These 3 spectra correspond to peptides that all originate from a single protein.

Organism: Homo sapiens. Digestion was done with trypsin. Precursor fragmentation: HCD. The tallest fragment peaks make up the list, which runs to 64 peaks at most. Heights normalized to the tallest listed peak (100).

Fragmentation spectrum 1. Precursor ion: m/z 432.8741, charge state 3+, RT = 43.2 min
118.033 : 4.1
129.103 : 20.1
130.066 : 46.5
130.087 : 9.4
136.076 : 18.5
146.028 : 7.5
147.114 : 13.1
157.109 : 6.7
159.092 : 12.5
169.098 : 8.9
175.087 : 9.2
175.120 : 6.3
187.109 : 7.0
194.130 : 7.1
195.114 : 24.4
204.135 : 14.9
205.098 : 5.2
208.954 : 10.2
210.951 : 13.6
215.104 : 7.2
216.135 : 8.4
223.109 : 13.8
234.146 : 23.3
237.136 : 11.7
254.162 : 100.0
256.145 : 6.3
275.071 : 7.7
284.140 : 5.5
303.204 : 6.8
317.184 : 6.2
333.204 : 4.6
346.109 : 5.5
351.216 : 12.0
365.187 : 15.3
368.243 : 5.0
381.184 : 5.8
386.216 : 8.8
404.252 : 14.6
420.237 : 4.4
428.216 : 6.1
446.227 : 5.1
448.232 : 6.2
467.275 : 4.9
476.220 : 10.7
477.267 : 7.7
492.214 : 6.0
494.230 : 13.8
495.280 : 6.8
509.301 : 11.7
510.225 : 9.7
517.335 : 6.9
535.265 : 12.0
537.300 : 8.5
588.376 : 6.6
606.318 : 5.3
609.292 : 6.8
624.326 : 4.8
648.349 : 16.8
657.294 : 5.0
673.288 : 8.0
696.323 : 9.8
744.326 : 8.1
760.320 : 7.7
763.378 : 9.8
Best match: RPPWSYEM[Oxidation]SK (0.99)
Peak labels:
- b2, 254.162
- y2, 234.146
- y1-H2O, 129.103
- immonium Y, 136.076
- y1, 147.114
- immonium W, 159.092
- b3, 351.216
- b2-NH3, 237.136
- a4, 509.301
- y6-CH4SO, 696.323
- y4, 510.225
- y1-NH3, 130.087
- b4, 537.300
- y2-H2O, 216.135
- y5, 673.288
- y6, 760.320
- y5-CH4SO, 609.292
- y3-CH4SO, 317.184
- y4-H2O, 492.214
- y3, 381.184
- b5-H2O, 606.318
- y4-CH4SO, 446.227
- b5, 624.326
- b3-H2O, 333.204
Probable co-eluting peptide: VDLSSWR (2+), giving y1 175.120, b2 215.104, y3 448.232, y4 535.265, y5 648.349, y6 763.378

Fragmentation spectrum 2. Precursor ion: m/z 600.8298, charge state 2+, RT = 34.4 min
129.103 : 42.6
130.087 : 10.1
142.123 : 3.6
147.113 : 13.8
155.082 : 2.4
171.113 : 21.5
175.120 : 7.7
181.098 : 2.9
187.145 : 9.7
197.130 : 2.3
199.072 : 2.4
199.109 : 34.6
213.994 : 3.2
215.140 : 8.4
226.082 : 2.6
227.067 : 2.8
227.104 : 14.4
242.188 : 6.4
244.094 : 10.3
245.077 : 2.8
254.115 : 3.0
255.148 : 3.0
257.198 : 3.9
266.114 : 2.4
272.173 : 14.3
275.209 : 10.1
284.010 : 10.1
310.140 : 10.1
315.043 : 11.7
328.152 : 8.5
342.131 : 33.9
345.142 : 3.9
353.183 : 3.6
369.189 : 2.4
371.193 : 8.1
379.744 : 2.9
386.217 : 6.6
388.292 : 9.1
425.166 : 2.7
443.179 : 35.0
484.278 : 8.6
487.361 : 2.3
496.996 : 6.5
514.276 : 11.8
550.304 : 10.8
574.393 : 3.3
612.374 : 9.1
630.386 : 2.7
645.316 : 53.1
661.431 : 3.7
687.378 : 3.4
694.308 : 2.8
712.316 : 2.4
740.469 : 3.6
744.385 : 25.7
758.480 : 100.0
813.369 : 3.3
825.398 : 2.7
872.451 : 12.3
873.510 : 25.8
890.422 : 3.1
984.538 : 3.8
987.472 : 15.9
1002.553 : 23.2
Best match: TPQ[Deamidated]DPSSVLKK (0.99)
Peak labels:
- y7, 758.480
- y1-H2O, 129.103
- b4, 443.179
- b2, 199.109
- int(PQ[Deamidated]D), 342.131
- y8, 873.510
- y9, 1002.553
- a2, 171.113
- int(PQ[Deamidated]), 227.104
- y1, 147.113
- y10(2+), 550.304
- y1-NH3, 130.087
- y2, 275.209
- b3-H2O, 310.140
- y3, 388.292
- int(PSSVLK), 612.374
- int(PSSVL), 484.278
- b3, 328.152
- int(PSSV), 371.193
- int(LK), 242.188
- y2-H2O, 257.198
- y9-H2O, 984.538
- y6, 661.431
- y7-H2O, 740.469
- b8, 813.369
- y5, 574.393
- y7(2+), 379.744
- b2-H2O, 181.098
- int(Q[Deamidated]D), 245.077
- b4-H2O, 425.166
- y4, 487.361

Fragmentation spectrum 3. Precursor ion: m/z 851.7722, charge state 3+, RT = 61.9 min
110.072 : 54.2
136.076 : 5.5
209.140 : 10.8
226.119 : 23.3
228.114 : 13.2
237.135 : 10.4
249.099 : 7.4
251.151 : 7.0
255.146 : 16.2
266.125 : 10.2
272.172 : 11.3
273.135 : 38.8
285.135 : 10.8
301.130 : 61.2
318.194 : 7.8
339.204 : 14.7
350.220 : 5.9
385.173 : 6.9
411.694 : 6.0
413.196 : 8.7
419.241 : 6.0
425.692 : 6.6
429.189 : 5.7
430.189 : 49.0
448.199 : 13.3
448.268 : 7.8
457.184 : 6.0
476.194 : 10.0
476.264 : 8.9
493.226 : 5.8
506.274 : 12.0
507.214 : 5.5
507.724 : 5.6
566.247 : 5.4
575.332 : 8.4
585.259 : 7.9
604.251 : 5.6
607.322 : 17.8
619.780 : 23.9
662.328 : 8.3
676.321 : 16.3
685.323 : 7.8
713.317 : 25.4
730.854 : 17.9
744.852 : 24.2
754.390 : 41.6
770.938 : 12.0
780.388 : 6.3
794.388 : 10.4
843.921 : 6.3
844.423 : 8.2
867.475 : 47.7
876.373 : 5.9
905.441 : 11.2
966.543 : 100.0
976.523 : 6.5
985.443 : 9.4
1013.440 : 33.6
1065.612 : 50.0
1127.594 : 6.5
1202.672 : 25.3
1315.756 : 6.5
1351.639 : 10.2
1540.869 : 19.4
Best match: HYFHQHYPQLHVVLFTSFPR (0.99)
Peak labels:
- y8, 966.543
- b2, 301.130
- immonium H, 110.072
- y9, 1065.612
- b3-H2O, 430.189
- y7, 867.475
- y6, 754.390
- a2, 273.135
- b7, 1013.440
- b5, 713.317
- y10, 1202.672
- b11(2+), 744.852
- b9(2+), 619.780
- int(PQ), 226.119
- y13, 1540.869
- y5, 607.322
- b10(2+), 676.321
- y2-NH3, 255.146
- int(PQL), 339.204
- b3, 448.199
- y4, 506.274
- y13(2+), 770.938
- y2, 272.172
- int(HV-CO), 209.140
- int(FH), 285.135
- b12(2+), 794.388
- int(HV), 237.135
- b10, 1351.639
- int(HQ), 266.125
- a7, 985.443
- int(PQLH), 476.264
- int(FHQ), 413.196
- int(PQLHV), 575.332
- b13(2+) 13C, 844.423
- b4, 585.259
- a5, 685.323
- int(LH), 251.151
- b6(2+), 425.692
- y11, 1315.756
- y16-NH3(2+), 976.523
- b13(2+), 843.921
- y3, 419.241
- int(LHV), 350.220
- int(QHY), 429.189
- immonium Y, 136.076
- int(HQHY), 566.247

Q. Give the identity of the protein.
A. Guanine nucleotide-binding protein-like 1 (GNL1, P36915).

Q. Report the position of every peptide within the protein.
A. RPPWSYEMSK (132-141), HYFHQHYPQLHVVLFTSFPR (240-259), TPQDPSSVLKK (263-273).

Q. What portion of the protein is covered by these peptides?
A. 41 of 607 amino acid residues (7%).